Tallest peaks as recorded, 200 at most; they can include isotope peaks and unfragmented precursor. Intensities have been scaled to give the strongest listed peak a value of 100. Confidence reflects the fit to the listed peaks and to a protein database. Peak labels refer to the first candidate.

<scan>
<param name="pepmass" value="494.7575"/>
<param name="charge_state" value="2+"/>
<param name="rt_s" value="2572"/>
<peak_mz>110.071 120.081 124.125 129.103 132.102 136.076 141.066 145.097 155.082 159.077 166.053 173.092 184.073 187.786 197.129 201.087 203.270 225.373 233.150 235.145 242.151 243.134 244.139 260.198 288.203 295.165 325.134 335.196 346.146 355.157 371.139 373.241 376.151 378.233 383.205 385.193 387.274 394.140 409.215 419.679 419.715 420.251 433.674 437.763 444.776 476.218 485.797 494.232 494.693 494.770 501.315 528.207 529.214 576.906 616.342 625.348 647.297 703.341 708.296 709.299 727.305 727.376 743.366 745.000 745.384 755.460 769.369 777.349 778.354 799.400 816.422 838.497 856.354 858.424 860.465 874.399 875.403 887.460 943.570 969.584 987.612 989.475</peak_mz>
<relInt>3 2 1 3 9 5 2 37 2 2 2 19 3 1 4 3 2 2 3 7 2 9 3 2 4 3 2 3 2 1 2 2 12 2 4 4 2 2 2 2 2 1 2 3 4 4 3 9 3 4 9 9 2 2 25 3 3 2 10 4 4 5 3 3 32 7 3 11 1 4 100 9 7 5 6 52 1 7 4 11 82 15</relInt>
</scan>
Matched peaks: 132.102 is y1 +L, 288.203 is y2 +R, 387.274 is y3 +V, 501.315 is y4 +N, 616.342 is y5 +D, 745.384 is y6 +E, 816.422 is y7 +A, 887.460 is y8 +A, 173.092 is b2 +TA, 727.376 is y6-18, 799.400 is y7-17, 155.082 is b2-18, 145.097 is a2, 201.087 is int. AE
Peptide call: TAAEDNVRL, probability 0.99
Modifications: none
Formula: C40H69N13O16
Intensity explained: 40%
Bond coverage: 8 of 8
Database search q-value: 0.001
From protein: FYVE and coiled-coil domain-containing protein 1 (FYCO1, Q9BQS8)
Neutral mass: 987.500 Da

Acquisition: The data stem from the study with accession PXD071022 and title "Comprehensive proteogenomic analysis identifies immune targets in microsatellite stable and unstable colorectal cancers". organism=Homo sapiens. Sample details: material: primary tumor tissue (large intestine); clinical group: colorectal adenocarcinoma; extract: HLA class I peptides (W6/32 immunoprecipitation). The spectra come from peptides that were not subjected to protease digestion. Acquired on Orbitrap Ascend.